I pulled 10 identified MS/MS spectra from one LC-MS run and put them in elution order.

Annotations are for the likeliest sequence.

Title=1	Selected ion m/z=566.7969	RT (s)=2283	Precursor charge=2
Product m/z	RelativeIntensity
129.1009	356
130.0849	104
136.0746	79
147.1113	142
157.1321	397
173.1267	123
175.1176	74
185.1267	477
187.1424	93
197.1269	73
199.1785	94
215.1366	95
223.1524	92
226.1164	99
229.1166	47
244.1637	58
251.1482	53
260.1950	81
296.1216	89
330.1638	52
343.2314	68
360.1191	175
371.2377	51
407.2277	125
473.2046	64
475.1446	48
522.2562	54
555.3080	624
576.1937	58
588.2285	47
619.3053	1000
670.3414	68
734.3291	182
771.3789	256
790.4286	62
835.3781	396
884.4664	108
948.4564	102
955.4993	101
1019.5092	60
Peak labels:
y1 +K: 147.1113
y2 +I: 260.1950
y3 +M(ox): 407.2277
y4 +D: 522.2562
y5 +P: 619.3053
y6 +D: 734.3291
y7 +T: 835.3781
y8 +I: 948.4564
y9 +A: 1019.5092
b2 +LA: 185.1267
y1-H2O: 129.1009
y1-NH3: 130.0849
y3-CH4SO: 343.2314
y5-CH4SO: 555.3080
y7-CH4SO: 771.3789
y8-CH4SO: 884.4664
y9-CH4SO: 955.4993
a2: 157.1321
internal IT-CO: 187.1424
internal IT-H2O: 197.1269
internal IT: 215.1366
internal ITD: 330.1638
internal PDM(ox): 360.1191
internal PDM(ox)I: 473.2046
internal DPDM(ox): 475.1446
ID: LAITDPDM(ox)IK
Posterior probability: 99%

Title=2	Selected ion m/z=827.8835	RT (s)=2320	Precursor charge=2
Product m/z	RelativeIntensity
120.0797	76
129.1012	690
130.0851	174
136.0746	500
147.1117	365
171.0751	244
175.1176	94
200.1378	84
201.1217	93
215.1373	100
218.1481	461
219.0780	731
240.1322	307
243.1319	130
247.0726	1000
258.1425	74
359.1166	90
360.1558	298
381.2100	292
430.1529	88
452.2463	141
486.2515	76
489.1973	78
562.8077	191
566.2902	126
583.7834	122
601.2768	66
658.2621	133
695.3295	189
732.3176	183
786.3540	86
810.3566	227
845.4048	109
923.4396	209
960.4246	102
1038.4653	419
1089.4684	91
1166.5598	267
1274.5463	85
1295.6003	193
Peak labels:
y1 +K: 147.1117
y2 +A: 218.1481
y3 +Y: 381.2100
y4 +A: 452.2463
y5 +N: 566.2902
y6 +E: 695.3295
y7 +D: 810.3566
y8 +I: 923.4396
y9 +D: 1038.4653
y10 +K: 1166.5598
y10++: 583.7834
y11 +E: 1295.6003
b2 +DM: 247.0726
b3 +L: 360.1558
b4 +E: 489.1973
b6 +KD: 732.3176
b7 +I: 845.4048
b8 +D: 960.4246
b9 +E: 1089.4684
b11 +NA: 1274.5463
y1-H2O: 129.1012
y1-NH3: 130.0851
y2-H2O: 200.1378
y2-NH3: 201.1217
a2: 219.0780
internal LE-CO: 215.1373
internal EK-H2O: 240.1322
internal LE: 243.1319
internal EK: 258.1425
internal DEN: 359.1166
internal DENA: 430.1529
internal LEKD: 486.2515
imm(Y): 136.0746
ID: DMLEKDIDENAYAK
Posterior probability: 99%

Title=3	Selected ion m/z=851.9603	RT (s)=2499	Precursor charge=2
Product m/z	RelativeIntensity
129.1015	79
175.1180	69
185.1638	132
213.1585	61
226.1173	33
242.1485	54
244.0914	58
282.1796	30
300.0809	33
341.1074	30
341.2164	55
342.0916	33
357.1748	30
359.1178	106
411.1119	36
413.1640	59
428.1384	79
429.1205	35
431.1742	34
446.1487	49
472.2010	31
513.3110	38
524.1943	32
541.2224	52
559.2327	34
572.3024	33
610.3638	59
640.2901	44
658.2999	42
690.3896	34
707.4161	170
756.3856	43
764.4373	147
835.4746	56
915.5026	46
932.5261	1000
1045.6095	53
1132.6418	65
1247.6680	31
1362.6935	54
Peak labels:
y1 +R: 175.1180
y4 +PQI: 513.3110
y5 +P: 610.3638
y6 +P: 707.4161
y7 +G: 764.4373
y8 +A: 835.4746
y9 +P: 932.5261
y10 +L: 1045.6095
y11 +S: 1132.6418
y12 +D: 1247.6680
y13 +D: 1362.6935
b2 +VI: 213.1585
b3 +Q: 341.2164
b6 +DDS: 658.2999
y6-NH3: 690.3896
y9-NH3: 915.5026
b6-H2O: 640.2901
a2: 185.1638
internal PQ: 226.1173
internal IQ: 242.1485
internal QD: 244.0914
internal LPA: 282.1796
internal IQD: 357.1748
internal QDD: 359.1178
internal DDSL: 431.1742
internal QDDS: 446.1487
internal IQDD: 472.2010
ID: VIQDDSLPAGPPPQIR
Posterior probability: 99%

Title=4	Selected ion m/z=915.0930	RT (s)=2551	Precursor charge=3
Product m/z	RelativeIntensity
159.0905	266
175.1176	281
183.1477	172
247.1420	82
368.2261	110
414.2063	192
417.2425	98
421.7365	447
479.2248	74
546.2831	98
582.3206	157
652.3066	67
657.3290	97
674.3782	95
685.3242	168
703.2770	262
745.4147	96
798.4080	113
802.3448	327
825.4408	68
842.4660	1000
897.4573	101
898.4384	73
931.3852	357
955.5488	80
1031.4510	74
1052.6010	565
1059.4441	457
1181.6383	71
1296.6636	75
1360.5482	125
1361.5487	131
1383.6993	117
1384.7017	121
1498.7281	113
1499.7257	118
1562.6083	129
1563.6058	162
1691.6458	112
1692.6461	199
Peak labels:
y1 +R: 175.1176
y3 +LE: 417.2425
y4 +E: 546.2831
y5 +K: 674.3782
y6 +A: 745.4147
y7 +P: 842.4660
y7++: 421.7365
y8 +I: 955.5488
y9 +P: 1052.6010
y10 +E: 1181.6383
y11 +D: 1296.6636
y12 +S: 1383.6993
y13 +D: 1498.7281
b4: 414.2063
b6 +C(cam)E: 703.2770
b7 +V: 802.3448
b8 +E: 931.3852
b9 +Q: 1059.4441
b11 +WD: 1360.5482
b13 +SD: 1562.6083
b14 +E: 1691.6458
y7-NH3: 825.4408
y10-H2O++: 582.3206
a9: 1031.4510
imm(W): 159.0905
b11 iso1: 1361.5487
y12 iso1: 1384.7017
y13 iso1: 1499.7257
b13 iso1: 1563.6058
b14 iso1: 1692.6461
ID: RAADC(cam)EVEQWDSDEPIPAKELER
Posterior probability: 99%

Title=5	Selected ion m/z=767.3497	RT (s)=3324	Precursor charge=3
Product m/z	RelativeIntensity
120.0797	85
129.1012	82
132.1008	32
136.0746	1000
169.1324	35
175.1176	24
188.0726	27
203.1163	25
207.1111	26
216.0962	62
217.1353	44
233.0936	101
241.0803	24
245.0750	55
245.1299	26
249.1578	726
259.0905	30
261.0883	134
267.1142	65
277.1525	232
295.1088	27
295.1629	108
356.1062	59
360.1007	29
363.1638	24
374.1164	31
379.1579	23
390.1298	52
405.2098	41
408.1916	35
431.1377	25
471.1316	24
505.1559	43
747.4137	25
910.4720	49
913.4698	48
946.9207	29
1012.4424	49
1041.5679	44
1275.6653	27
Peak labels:
y1 +I: 132.1008
y2 +Y: 295.1629
y7: 913.4698
y8 +K: 1041.5679
y10 +AY: 1275.6653
y15++: 946.9207
y16++ +M: 1012.4424
b2 +YL: 277.1525
b3 +M: 408.1916
y3-H2O: 405.2098
a2: 249.1578
internal SQ: 216.0962
internal LM-CO: 217.1353
internal ME-CO: 233.0936
internal EE-H2O: 241.0803
internal ED: 245.0750
internal LM: 245.1299
internal EE: 259.0905
internal ME: 261.0883
internal EED-H2O: 356.1062
internal DED: 360.1007
internal QFS: 363.1638
internal EED: 374.1164
internal SQY: 379.1579
internal MEE: 390.1298
internal DEDA: 431.1377
internal MEED: 505.1559
imm(F): 120.0797
imm(Y): 136.0746
ID: YLMEEDEDAYKKQFSQYI
Posterior probability: 90%

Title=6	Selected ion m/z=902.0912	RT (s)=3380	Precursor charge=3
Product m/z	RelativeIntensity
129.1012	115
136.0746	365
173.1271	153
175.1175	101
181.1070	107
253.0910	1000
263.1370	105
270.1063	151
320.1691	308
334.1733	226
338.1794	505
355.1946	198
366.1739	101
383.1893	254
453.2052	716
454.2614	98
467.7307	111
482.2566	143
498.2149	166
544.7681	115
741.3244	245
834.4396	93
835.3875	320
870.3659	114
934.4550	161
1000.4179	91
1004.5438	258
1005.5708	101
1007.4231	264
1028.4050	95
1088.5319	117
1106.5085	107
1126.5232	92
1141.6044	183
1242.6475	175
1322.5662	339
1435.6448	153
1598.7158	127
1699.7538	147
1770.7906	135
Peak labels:
y6: 741.3244
y7 +E: 870.3659
y8 +H: 1007.4231
y11 +SEV: 1322.5662
y12 +I: 1435.6448
y13 +Y: 1598.7158
y14 +T: 1699.7538
y15 +A: 1770.7906
y20++: 1126.5232
b3 +SLH: 338.1794
b4 +D: 453.2052
b8: 835.3875
b9 +V: 934.4550
b9++: 467.7307
b3-H2O: 320.1691
b11-H2O: 1088.5319
b11-H2O++: 544.7681
a2: 173.1271
internal HD: 253.0910
internal PDG: 270.1063
internal LHD: 366.1739
internal PDGL: 383.1893
internal PDGLV: 482.2566
imm(Y): 136.0746
ID: SLHDPDGLVATYISEVHEHDGHLY
Posterior probability: 99%

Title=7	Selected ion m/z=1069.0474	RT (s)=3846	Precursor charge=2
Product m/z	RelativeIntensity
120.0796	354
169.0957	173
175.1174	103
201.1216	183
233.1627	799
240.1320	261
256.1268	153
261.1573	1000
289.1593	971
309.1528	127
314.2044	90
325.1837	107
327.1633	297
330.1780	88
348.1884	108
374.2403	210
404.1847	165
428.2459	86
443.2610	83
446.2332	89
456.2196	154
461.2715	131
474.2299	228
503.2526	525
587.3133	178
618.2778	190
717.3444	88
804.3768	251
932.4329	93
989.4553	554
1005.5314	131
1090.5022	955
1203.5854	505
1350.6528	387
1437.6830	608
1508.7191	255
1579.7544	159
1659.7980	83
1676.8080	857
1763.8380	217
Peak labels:
y1 +R: 175.1174
y3 +GG: 289.1593
y4 +D: 404.1847
y5 +V: 503.2526
y6 +D: 618.2778
y7 +V: 717.3444
y8 +S: 804.3768
y9 +Q: 932.4329
y10 +G: 989.4553
y11 +T: 1090.5022
y12 +I: 1203.5854
y13 +F: 1350.6528
y14 +S: 1437.6830
y15 +A: 1508.7191
y16 +A: 1579.7544
y17 +P: 1676.8080
y18 +S: 1763.8380
b2 +FL: 261.1573
b3 +L: 374.2403
b4 +S: 461.2715
b4-H2O: 443.2610
a2: 233.1627
internal PA: 169.0957
internal LS: 201.1216
internal PAA: 240.1320
internal SPA: 256.1268
internal LLS: 314.2044
internal SPAA: 327.1633
internal SFI-H2O: 330.1780
internal SFI: 348.1884
internal PAASF: 474.2299
internal PAASFI: 587.3133
imm(F): 120.0796
ID: FLLSPAASFITGQSVDVDGGR
Posterior probability: 99%

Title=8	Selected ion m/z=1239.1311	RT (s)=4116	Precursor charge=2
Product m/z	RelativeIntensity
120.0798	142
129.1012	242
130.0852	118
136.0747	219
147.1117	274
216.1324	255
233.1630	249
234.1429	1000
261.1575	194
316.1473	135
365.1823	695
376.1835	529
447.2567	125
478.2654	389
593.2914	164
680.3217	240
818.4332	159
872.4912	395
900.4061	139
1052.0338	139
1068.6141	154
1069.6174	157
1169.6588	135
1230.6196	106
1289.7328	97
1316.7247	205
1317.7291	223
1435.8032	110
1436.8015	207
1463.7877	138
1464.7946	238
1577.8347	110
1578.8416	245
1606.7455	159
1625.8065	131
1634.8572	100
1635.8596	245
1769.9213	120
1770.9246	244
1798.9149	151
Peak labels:
y1 +K: 147.1117
y2 +S: 234.1429
y3 +M: 365.1823
y4 +L: 478.2654
y5 +D: 593.2914
y6 +S: 680.3217
y8 +GY: 900.4061
b2 +LF: 261.1575
b3 +D: 376.1835
b7: 872.4912
b9 +PV: 1068.6141
b10 +T: 1169.6588
b11 +F: 1316.7247
b12 +F: 1463.7877
b13 +N: 1577.8347
b14 +G: 1634.8572
y1-H2O: 129.1012
y1-NH3: 130.0852
y2-H2O: 216.1324
a2: 233.1630
a12: 1435.8032
internal SDL: 316.1473
imm(F): 120.0798
imm(Y): 136.0747
b9 iso1: 1069.6174
b11 iso1: 1317.7291
b12 iso1: 1464.7946
ID: LFDVQLRPVTFFNGYSDLMSK
Posterior probability: 99%

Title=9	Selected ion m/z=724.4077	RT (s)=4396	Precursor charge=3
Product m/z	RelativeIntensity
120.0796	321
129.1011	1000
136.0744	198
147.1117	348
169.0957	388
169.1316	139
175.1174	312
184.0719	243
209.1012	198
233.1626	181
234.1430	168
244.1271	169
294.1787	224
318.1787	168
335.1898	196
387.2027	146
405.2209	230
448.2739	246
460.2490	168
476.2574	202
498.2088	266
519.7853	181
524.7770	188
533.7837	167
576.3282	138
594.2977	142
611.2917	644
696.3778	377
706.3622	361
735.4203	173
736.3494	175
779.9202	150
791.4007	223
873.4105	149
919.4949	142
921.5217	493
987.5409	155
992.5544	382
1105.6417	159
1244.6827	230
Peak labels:
y1 +K: 147.1117
y2 +S: 234.1430
y3 +T: 335.1898
y4 +L: 448.2739
y7 +STV: 735.4203
y9 +SV: 921.5217
y10 +A: 992.5544
y11 +L: 1105.6417
b2 +PA: 169.0957
b4 +VH: 405.2209
b5 +A: 476.2574
b8 +SLD: 791.4007
b9 +K: 919.4949
b9++: 460.2490
b10++ +F: 533.7837
y1-H2O: 129.1011
b10-H2O++: 524.7770
internal HA: 209.1012
internal DK: 244.1271
imm(F): 120.0796
ID: PAVHASLDKFLASVSTVLTSK
Posterior probability: 99%

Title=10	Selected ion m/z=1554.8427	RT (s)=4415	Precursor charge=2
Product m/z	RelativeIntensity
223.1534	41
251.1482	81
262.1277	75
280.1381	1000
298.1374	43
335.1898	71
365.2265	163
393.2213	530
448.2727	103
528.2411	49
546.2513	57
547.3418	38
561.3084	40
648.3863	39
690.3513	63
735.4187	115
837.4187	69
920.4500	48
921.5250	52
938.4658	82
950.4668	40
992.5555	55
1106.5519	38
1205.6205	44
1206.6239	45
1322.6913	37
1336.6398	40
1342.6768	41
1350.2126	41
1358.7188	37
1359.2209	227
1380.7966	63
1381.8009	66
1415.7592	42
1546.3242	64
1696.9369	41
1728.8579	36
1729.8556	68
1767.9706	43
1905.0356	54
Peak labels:
y3 +TSK: 335.1898
y4 +L: 448.2727
y5 +V: 547.3418
y6 +T: 648.3863
y7 +S: 735.4187
y9 +SV: 921.5250
y10 +A: 992.5555
y13 +KFL: 1380.7966
y26++: 1358.7188
b3 +AAH: 280.1381
b4 +L: 393.2213
b6 +PA: 561.3084
b7 +E: 690.3513
b8 +F: 837.4187
b9 +T: 938.4658
b11 +PA: 1106.5519
b12 +V: 1205.6205
b13 +H: 1342.6768
b17: 1728.8579
y26-NH3++: 1350.2126
b3-H2O: 262.1277
b9-H2O: 920.4500
b26-NH3++: 1322.6913
a4: 365.2265
precursor-NH3++: 1546.3242
internal HL-CO: 223.1534
internal HL: 251.1482
internal PAE: 298.1374
internal PAEFT: 546.2513
b12 iso1: 1206.6239
y13 iso1: 1381.8009
b17 iso1: 1729.8556
ID: AAHLPAEFTPAVHASLDKFLASVSTVLTSK
Posterior probability: 99%

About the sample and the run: Sample origin: Homo sapiens. Sample conditions: clinical group: histologically normal; time: fetal; material: liver; extract: basic reversed-phase peptide fractionation; method: basic reversed-phase fractionation, LTQ Orbitrap Elite; fraction: 04. Fragmentation | HCD.